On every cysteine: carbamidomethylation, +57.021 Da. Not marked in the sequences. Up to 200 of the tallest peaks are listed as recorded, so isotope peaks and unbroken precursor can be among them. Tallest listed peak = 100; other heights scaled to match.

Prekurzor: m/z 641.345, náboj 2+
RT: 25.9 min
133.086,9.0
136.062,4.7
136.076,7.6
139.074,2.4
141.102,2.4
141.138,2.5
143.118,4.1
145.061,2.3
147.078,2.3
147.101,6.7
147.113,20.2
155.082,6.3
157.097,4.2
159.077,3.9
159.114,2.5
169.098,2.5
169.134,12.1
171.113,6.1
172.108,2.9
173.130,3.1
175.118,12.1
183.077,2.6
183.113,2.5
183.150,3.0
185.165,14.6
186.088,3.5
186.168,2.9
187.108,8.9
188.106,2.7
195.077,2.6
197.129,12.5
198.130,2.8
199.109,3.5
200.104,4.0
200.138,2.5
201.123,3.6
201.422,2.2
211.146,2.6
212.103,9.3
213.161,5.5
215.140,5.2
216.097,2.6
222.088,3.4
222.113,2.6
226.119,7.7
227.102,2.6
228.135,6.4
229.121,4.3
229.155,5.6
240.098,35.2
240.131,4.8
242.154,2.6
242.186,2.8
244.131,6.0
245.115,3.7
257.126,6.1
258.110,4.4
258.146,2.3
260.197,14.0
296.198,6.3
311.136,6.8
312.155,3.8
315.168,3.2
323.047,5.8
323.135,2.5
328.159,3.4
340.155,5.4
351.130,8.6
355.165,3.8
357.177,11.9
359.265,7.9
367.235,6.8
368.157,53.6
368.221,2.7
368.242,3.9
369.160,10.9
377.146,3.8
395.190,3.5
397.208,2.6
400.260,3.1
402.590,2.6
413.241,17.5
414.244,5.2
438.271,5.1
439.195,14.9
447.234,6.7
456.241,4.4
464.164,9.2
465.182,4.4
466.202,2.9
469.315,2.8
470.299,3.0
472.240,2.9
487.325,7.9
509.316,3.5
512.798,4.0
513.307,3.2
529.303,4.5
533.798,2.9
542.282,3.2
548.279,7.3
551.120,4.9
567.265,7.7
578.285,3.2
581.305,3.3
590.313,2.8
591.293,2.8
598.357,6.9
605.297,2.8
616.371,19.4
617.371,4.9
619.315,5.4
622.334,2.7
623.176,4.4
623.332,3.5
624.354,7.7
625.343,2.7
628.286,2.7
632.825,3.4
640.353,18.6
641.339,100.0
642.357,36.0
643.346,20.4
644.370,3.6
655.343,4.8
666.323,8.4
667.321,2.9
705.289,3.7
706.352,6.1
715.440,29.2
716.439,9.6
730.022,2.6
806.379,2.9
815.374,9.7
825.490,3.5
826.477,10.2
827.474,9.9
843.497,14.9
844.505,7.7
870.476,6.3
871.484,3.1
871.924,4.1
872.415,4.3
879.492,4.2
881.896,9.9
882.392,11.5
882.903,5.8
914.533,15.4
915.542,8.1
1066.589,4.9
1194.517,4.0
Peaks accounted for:
| m/z | ion |
|---|---|
| 147.113 | y1 |
| 172.108 | int QA-CO |
| 185.165 | int VL-CO |
| 186.168 | int VL-CO 13C |
| 200.104 | int QA |
| 200.138 | int QV-CO |
| 212.103 | a2 |
| 213.161 | int VL |
| 222.088 | b2-H2O |
| 228.135 | int QV |
| 240.098 | b2 |
| 242.186 | y2-H2O |
| 257.126 | int QQ |
| 258.110 | int EQ |
| 260.197 | y2 |
| 351.130 | b3-NH3 |
| 357.177 | int QVE |
| 359.265 | y3 |
| 368.157 | b3 |
| 369.160 | b3 13C |
| 413.241 | y7-H2O^2+ |
| 439.195 | b4 |
| 469.315 | y4-H2O |
| 470.299 | y4-NH3 |
| 487.325 | y4 |
| 512.798 | y9-H2O^2+ |
| 598.357 | y5-H2O |
| 616.371 | y5 |
| 617.371 | y5 13C |
| 632.825 | precursor-NH3^2+ |
| 666.323 | b6 |
| 667.321 | b6 13C |
| 715.440 | y6 |
| 716.439 | y6 13C |
| 825.490 | y7-H2O |
| 826.477 | y7-NH3 |
| 827.474 | y7-NH3 13C |
| 843.497 | y7 |
| 844.505 | y7 13C |
| 914.533 | y8 |
| 915.542 | y8 13C |
First choice: (-17.03)-QQQAQVEQVLK (almost certain, 99%)
Mods: cyclisation to pyroglutamate on the N-terminus; Formula: C55H92N16O19; Matched intensity: 40%; Cleavages seen: 9 of 10; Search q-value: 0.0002; Order not fixed by the main ion series: Q1-Q2

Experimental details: The proteins were cleaved with trypsin. Note that the data were acquired on Orbitrap Exploris 240 with HCD fragmentation.